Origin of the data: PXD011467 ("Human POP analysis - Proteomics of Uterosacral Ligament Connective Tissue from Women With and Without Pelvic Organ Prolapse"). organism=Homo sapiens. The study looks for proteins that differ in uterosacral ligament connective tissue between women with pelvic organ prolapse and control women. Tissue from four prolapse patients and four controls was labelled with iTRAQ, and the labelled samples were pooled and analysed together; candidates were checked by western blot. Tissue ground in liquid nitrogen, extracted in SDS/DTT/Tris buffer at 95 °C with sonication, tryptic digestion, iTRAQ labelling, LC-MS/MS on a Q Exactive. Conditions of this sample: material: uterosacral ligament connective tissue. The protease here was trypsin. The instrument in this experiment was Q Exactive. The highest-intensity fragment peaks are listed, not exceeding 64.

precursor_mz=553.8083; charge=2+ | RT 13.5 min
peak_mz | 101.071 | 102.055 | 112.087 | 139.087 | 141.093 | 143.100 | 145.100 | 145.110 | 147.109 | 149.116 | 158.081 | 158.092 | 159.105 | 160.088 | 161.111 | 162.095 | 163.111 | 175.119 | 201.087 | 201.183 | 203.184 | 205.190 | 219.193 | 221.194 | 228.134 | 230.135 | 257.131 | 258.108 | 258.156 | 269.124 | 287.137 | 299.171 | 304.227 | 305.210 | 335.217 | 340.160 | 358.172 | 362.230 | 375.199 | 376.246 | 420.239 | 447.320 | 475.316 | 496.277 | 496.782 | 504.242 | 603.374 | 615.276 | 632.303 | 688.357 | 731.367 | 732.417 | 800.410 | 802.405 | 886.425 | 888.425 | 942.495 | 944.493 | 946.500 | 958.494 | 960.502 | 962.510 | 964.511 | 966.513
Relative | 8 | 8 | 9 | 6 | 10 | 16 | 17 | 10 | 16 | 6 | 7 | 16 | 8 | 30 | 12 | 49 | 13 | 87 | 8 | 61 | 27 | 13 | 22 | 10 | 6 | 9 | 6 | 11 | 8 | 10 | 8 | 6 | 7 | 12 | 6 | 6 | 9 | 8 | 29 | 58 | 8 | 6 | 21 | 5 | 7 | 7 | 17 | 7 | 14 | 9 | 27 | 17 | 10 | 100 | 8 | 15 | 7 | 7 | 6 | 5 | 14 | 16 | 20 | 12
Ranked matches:
  (+304.21)-AVQEAQ(+0.98)R [99%]
Modified residues: an iTRAQ 8-plex tag on the N-terminus and deamidation on Q6; Chemical formula: C39[13C]7H79N14[15N]O16; Share of listed intensity explained: 35%; Cleavages seen: 5 of 6; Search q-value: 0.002; Protein match: Collagen alpha-1(VI) chain (COL6A1, P12109); Protein positions: 958-964
Ions assigned: y1 175.119; b1 376.246; y3 375.199; y6 731.367; b2 475.316; b4 732.417; b3 603.374; y1-NH3 158.092; y5 632.303; tag ion 305.210; R-NH3 immonium 112.087; y3-NH3 358.172; y2-NH3 287.137; Q immonium 101.071; E immonium 102.055; y5-NH3 615.276; y4 504.242; a2 447.320